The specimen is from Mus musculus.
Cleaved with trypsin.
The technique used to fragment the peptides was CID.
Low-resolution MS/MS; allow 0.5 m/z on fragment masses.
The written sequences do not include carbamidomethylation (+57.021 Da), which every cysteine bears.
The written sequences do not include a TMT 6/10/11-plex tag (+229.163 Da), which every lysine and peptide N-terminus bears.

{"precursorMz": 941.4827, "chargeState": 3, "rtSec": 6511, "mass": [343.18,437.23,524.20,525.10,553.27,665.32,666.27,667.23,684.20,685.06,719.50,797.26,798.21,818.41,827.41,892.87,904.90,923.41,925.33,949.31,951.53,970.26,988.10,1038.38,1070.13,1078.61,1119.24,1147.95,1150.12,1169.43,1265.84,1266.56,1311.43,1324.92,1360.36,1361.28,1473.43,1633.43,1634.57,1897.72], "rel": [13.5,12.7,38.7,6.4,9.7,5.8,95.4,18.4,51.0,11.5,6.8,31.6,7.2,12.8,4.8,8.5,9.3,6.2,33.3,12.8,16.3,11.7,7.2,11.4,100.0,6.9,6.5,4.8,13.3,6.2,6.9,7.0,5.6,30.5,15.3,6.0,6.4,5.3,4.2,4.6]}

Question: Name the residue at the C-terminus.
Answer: Arginine [R].

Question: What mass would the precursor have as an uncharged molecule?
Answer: That works out to 2821.426 Da: (m/z − 1.00728) × 3.

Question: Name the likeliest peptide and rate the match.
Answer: IPLIPSTPEEMSEMLQLCSYVR (prob. 0.99)

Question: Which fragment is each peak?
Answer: 1070.13 b_17++, 666.27 b_4, 684.20 y_5, 524.20 y_4, 925.33 y_7, 797.26 y_6, 1324.92 b_21++, 951.53 b_7, 343.18 b_1, 1150.12 b_18++, 818.41 b_13-H2O++, 949.31 b_15++, 437.23 y_3, 685.06 y_5 isotope, 1038.38 y_8, 553.27 b_3, 892.87 b_14++, 798.21 y_6 isotope, 719.50 b_11++, 525.10 y_4 isotope, 923.41 a_7, 1169.43 y_9, 827.41 b_13++

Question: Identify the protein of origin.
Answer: Monoacylglycerol lipase ABHD6 (Abhd6, Q8R2Y0), residues 200 to 221.

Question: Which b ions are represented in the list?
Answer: b1, b3, b4, b7, b11, b13, b14, b15, b17, b18 and b21.

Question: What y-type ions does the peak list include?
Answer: y3, y4, y5, y6, y7, y8 and y9.

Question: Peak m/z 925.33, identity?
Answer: m/z 925.33 = y_7; the last 7 residues (QLCSYVR), charge 1+.